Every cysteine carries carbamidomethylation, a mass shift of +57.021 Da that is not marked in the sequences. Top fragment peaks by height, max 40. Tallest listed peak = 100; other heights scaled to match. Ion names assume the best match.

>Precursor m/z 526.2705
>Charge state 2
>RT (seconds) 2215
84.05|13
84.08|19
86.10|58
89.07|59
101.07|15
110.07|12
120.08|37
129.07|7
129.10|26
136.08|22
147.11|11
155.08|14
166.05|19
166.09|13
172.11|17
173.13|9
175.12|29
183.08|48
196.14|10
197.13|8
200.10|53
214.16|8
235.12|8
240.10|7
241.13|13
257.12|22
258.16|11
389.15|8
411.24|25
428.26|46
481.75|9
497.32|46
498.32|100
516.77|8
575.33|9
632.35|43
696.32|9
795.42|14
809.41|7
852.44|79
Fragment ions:
y1	175.12
y4	428.26
y5	575.33
y6	632.35
y7	795.42
y8	852.44
b2	200.10
b3	257.12
y4-17	411.24
b2-17	183.08
b3-17	240.10
a2	172.11
int PG	155.08
immonium Q-17	84.05
immonium Q	101.07
immonium F	120.08
immonium Y	136.08
Suggested sequence: AQGYGFPGVR
Chance of being right: 0.99
Modified residues: none; Error: +1.7 ppm; Bond coverage: 6 of 9; Protein's organism: Streptomyces peucetius; Order not fixed by the main ion series: A1-Q2, P7-V9

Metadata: The biological material was derived from Streptomyces peucetius subsp. caesius. Digested with trypsin. Setup: Q Exactive HF, HCD.